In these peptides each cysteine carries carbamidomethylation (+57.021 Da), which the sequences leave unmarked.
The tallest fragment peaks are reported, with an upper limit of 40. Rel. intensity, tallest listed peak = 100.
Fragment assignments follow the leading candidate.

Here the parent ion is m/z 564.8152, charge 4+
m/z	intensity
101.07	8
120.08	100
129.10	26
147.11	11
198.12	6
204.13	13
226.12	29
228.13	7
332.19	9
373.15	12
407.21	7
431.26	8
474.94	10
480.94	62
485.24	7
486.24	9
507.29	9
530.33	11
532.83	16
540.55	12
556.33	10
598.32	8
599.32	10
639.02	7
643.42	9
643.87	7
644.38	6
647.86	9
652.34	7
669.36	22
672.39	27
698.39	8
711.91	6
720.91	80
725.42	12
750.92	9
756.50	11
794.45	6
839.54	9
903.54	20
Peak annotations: 147.11 [y1 +K] | 643.87 [y11(2+)] | 672.39 [y12(2+) +G] | 720.91 [y13(2+) +P] | 480.94 [y13(3+)] | 794.45 [y14(2+) +F] | 228.13 [b2 +QV] | 485.24 [b4 +QE] | 598.32 [b5 +L] | 669.36 [b6 +A] | 129.10 [y1-H2O] | 556.33 [y9-NH3(2+)] | 711.91 [y13-H2O(2+)] | 652.34 [b6-NH3] | 101.07 [a1] | 120.08 [imm. F]
Best match: QVQELAFPGSAQDVERLLKK [strong]
Formula: C100H166N28O31
Monoisotopic mass: 2255.2274 Da
Matched intensity: 60%
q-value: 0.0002
Precursor neutral mass: 2255.232 Da

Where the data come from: Recorded for this sample: material: tempeh; extract: SDS lysate, S-Trap tryptic peptides. The proteins underwent trypsin digestion. Spectra from Orbitrap Exploris 480, fragmentation method HCD.